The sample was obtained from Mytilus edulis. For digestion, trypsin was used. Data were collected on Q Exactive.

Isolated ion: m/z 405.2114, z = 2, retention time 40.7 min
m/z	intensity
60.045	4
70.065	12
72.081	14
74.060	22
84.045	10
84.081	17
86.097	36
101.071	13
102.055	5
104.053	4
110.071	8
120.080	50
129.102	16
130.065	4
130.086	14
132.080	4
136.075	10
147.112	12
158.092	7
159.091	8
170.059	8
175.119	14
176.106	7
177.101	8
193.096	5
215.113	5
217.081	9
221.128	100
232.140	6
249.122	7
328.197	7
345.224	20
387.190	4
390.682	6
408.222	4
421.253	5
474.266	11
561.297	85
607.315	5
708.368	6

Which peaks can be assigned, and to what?
imm S (60.045), a1 (74.060), imm E-H2O (84.045), imm L/I (86.097), imm E (102.055), imm F (120.080), y1-NH3 (158.092), y1 (175.119), y2-NH3 (215.113), internal SE (217.081), a2 (221.128), y2 (232.140), b2 (249.122), y3-NH3 (328.197), y3 (345.224), y4 (474.266), y5 (561.297), y6 (708.368)

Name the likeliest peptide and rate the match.
1) TFSEIGR - 99%